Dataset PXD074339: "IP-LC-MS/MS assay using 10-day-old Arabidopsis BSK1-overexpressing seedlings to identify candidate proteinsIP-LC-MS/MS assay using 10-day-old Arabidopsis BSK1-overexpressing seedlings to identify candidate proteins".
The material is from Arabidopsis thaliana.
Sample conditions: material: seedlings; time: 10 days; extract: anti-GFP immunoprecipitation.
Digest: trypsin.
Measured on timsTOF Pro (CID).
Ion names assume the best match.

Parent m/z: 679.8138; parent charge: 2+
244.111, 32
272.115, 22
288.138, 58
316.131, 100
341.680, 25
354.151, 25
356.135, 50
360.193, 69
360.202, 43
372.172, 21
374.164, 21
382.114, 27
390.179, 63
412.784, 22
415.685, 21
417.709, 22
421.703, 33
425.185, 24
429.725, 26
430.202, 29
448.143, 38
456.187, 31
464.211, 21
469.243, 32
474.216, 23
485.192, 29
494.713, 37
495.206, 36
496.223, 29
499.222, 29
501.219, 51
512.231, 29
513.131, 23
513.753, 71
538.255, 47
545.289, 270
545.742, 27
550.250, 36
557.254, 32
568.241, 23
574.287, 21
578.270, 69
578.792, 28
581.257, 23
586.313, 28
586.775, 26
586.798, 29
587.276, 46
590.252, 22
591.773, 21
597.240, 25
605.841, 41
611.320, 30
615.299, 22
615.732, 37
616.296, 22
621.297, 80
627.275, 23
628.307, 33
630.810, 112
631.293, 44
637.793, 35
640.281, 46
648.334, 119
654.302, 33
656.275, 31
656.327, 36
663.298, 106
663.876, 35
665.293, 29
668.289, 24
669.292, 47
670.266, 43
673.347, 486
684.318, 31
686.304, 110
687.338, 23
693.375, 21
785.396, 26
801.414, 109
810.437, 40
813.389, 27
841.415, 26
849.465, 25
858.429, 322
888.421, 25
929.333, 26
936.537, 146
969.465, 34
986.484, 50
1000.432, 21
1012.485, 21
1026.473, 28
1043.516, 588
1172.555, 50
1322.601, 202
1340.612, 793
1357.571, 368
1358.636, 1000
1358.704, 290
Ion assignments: 288.14 [a2], 316.13 [b2], 360.20 [y3], 429.73 [y8²⁺], 501.22 [b4], 513.75 [y10-NH3²⁺], 545.29 [y5], 578.27 [y11-NH3²⁺], 586.78 [y11²⁺], 656.33 [y6-NH3], 668.29 [b6-H2O], 673.35 [y6], 686.30 [b6], 801.41 [y7], 841.42 [y8-NH3], 858.43 [y8], 969.47 [y9-NH3], 986.48 [y9], 1026.47 [y10-NH3], 1043.52 [y10], 1172.56 [y11], 1358.64 [prec]
ID: WEGQGQQGQQGR
Confidence: 99%
PTMs: none | Calculated mass: 1357.6123 Da | Explained intensity: 45% | Measured neutral mass: 1357.613 Da | Specificity: one end was not made by the enzyme | Order not fixed by the main ion series: G8-Q9, Q10-R12